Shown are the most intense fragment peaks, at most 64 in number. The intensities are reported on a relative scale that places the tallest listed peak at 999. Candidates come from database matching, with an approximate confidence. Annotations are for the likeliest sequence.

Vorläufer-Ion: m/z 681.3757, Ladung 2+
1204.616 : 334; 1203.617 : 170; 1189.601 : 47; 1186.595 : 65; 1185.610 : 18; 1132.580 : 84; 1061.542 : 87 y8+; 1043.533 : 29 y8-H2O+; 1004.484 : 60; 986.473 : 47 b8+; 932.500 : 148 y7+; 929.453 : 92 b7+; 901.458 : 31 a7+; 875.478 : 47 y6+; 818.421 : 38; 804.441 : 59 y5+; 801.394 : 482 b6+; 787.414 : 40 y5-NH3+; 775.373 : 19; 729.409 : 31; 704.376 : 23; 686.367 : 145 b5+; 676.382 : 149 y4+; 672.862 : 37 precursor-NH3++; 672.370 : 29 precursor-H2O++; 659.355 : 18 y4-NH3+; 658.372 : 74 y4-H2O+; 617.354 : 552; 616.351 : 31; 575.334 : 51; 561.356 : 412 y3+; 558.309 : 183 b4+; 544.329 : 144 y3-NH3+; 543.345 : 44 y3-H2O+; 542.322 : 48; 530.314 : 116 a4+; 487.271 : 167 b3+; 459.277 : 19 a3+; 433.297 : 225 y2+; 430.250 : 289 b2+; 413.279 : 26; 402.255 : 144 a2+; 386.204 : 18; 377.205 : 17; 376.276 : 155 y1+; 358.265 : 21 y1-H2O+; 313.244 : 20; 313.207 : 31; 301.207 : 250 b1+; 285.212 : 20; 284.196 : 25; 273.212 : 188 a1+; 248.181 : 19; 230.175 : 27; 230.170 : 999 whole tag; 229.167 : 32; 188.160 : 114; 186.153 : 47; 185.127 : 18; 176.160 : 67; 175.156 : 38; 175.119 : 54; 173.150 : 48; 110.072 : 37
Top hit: [+229.1629]-AEGAQN[+0.9840]QGK[+229.1629] (99%)
Modified residues: a TMT 6/10/11-plex tag on the N-terminus, deamidation on N6 and a TMT 6/10/11-plex tag on K9 | Chemical formula: C51[13C]8H98N14[15N]2O20 | Theoretical neutral mass: 1360.7352 Da | Error: +1.2 ppm | Intensity explained: 69% | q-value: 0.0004 | Protein's organism: Homo sapiens | Residues whose order the peaks leave open: none

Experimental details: Organism: Homo sapiens. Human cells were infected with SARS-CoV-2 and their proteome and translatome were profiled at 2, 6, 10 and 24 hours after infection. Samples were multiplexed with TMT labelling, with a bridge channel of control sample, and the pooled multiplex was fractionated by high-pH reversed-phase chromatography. Recorded for this sample: run type: fraction series; material: cells; fraction: 1. Proteolytic enzyme: trypsin. Instrument: Q Exactive HF; fragmentation: HCD.